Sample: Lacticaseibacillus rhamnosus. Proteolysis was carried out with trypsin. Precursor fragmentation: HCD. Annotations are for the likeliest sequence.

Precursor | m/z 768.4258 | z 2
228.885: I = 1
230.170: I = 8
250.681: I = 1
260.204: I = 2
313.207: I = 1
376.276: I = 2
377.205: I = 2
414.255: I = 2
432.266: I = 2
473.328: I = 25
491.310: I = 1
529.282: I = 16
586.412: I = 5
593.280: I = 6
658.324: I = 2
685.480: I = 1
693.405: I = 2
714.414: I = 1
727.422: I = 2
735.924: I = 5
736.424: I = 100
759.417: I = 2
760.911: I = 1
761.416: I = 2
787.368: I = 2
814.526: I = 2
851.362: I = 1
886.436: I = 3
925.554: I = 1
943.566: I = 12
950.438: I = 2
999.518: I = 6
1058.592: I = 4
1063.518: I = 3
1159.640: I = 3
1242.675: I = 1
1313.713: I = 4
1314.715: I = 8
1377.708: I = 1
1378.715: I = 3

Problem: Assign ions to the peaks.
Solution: parent-CH4SO^2+ (736.424), y2 (473.328), b3-CH4SO (529.282), y6 (943.566), intact tag (230.170), b3 (593.280), b7-CH4SO (999.518), y3 (586.412), y7 (1058.592), b6-CH4SO (886.436), y8 (1159.640), b7 (1063.518), b5-CH4SO (787.368), b6 (950.438), y1 (376.276), y5 (814.526), b1 (377.205), b2-CH4SO (414.255), parent-H2O^2+ (759.417), b4-CH4SO (658.324), b5 (851.362), y4 (685.480), y6-H2O (925.554)

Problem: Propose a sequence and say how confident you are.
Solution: [+229.1629]-M[+15.9949]TN[+0.9840]EEVLPK[+229.1629]
Est. probability: 99%
Runners-up: none